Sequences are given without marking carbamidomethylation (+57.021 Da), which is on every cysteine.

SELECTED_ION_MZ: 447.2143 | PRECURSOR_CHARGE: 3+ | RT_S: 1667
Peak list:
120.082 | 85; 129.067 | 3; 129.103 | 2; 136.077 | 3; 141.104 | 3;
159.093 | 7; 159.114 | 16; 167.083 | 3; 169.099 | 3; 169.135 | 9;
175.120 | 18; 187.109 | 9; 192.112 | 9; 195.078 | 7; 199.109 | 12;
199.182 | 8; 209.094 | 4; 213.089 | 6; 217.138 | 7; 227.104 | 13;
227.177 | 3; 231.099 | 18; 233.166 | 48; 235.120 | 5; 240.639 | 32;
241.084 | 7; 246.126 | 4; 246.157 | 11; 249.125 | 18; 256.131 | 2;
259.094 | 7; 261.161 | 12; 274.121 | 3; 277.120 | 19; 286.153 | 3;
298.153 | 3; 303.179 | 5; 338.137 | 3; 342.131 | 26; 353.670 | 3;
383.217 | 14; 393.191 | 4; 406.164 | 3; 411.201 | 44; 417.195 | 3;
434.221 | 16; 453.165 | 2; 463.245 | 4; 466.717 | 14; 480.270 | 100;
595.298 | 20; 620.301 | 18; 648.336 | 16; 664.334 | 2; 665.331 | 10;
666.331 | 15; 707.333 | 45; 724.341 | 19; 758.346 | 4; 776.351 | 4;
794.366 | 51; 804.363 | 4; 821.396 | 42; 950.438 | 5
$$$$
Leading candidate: LFEEPEDPHAR
ID confidence: 99%
Lower-ranked matches: none close
Mods: none
Elemental formula: C59H86N16O20
Precursor mass error: +0.5 ppm
Explained intensity: 68%
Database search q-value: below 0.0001
Source protein: Serine/threonine-protein phosphatase 2A 55 kDa regulatory subunit B (LOC113495361, A0A7E5VND8)
Observed mass: 1338.621 Da
Annotated peaks:
y4: 480.27
imm(F): 120.08
a2: 233.17
y7^2: 411.20
y7: 821.40
y4^2: 240.64
internal PED: 342.13
y5: 595.30
y6: 724.34
internal FE: 277.12
internal EE-CO: 231.10
internal FE-CO: 249.13
y1: 175.12
y8-H2O^2: 466.72
y3: 383.22
internal EP: 227.10
b2: 261.16
internal EP-CO: 199.11
y2: 246.16
y3^2: 192.11
internal EE: 259.09
internal EE-H2O: 241.08
internal DP: 213.09
internal PH: 235.12
y8: 950.44
internal EP-H2O: 209.09
y4-NH3: 463.25
y7-NH3: 804.36
internal FEE: 406.16
y6-H2O^2: 353.67
y5^2: 298.15

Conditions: Organism: Trichoplusia ni. Recorded for this sample: strain: High Five cells; material: purified recombinant human UBR4/KCMF1/CALM1 complex with copurified insect proteins; extract: HisTrap affinity and size-exclusion purification. Enzyme used for proteolysis: trypsin. Instrument: Orbitrap Exploris 480, HCD.